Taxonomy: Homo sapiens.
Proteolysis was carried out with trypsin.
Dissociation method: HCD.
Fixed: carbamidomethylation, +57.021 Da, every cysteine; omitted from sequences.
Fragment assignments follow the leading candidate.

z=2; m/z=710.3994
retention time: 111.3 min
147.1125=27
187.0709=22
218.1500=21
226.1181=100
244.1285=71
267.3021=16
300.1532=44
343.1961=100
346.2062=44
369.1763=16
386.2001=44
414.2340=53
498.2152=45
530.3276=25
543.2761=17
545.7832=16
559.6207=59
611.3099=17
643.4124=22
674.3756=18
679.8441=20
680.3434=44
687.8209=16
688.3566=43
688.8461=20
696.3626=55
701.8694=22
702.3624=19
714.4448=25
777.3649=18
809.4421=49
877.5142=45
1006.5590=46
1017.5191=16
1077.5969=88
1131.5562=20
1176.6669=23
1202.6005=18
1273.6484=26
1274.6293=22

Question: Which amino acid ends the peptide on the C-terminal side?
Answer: K (lysine).

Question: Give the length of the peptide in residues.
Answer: Length: 13 residues.

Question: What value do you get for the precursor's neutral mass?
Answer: Evaluating 2 × (m/z − 1.00728) gives 1418.784 Da.

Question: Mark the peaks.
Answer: y1+ at 147.1125; b2-H2O+ at 226.1181; b2+ at 244.1285; internal VAE at 300.1532; b3+ at 343.1961; y3+ at 346.2062; b4+ at 414.2340; y5+ at 530.3276; b5+ at 543.2761; y6+ at 643.4124; y7+ at 714.4448; b7+ at 777.3649; y8+ at 877.5142; y9+ at 1006.5590; y10+ at 1077.5969; y11+ at 1176.6669

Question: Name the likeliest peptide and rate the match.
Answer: [Carbamyl]-TVVAEYAIALAQK, probability 0.99

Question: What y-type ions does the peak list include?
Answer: y1, y3, y5, y6, y7, y8, y9, y10 and y11.

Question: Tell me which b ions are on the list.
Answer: b2, b3, b4, b5 and b7.

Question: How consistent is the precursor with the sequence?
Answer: Calculated m/z: 710.3957; error: +5.1 ppm.